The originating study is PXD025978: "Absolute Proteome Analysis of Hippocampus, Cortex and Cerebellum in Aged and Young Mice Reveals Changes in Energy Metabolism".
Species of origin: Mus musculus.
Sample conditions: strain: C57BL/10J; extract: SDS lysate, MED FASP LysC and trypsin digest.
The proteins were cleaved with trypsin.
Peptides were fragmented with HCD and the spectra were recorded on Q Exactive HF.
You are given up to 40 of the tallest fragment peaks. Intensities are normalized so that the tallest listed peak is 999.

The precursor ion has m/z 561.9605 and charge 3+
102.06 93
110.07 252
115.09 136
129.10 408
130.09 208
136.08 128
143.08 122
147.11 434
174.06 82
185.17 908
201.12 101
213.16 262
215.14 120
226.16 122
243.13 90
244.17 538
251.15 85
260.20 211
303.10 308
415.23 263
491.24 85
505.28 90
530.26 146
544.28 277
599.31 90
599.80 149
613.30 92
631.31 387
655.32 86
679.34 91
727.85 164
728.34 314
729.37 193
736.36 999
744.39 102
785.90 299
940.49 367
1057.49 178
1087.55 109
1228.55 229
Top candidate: LVNIRNDDITDGNPK [secure]
Modified residues: none
Chemical formula: C70H118N22O26
Theoretical neutral mass: 1682.8588 Da
Backbone bonds with an ion: 9 of 14
Residues whose order the peaks leave open: I4-D8, G12-N13
Assignments: 129.10: y1-H2O | 130.09: y1-NH3 | 147.11: y1 | 185.17: a2 | 213.16: b2 | 215.14: internal IT | 226.16: y2-H2O | 244.17: y2 | 415.23: y4 | 491.24: y13³⁺ | 530.26: y5 | 631.31: y6 | 655.32: b12-NH3²⁺ | 679.34: y12²⁺ | 727.85: y13-NH3²⁺ | 736.36: y13²⁺ | 744.39: y7 | 785.90: y14²⁺ | 940.49: b8